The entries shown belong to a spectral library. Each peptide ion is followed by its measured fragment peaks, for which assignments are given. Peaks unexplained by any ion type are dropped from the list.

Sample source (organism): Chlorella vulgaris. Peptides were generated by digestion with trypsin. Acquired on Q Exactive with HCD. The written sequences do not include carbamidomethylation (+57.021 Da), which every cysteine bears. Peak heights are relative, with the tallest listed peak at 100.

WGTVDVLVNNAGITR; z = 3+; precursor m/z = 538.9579
productMz=158.093 | h=24.1 | assignment=y(1)-NH3
productMz=159.092 | h=85.0 | assignment=imm W
productMz=175.119 | h=95.2 | assignment=y(1)
productMz=276.166 | h=25.8 | assignment=y(2)
productMz=446.272 | h=100.0 | assignment=y(4)
productMz=517.310 | h=43.1 | assignment=y(5)
productMz=541.241 | h=27.5 | assignment=b(5)-H2O
productMz=631.355 | h=32.6 | assignment=y(6)
productMz=640.308 | h=20.0 | assignment=b(6)-H2O
productMz=728.369 | h=40.7 | assignment=y(7)-NH3
productMz=745.398 | h=93.8 | assignment=y(7)
productMz=753.389 | h=26.4 | assignment=b(7)-H2O
productMz=827.430 | h=23.9 | assignment=y(8)-NH3
productMz=844.463 | h=34.7 | assignment=y(8)
Estimated confidence: 99%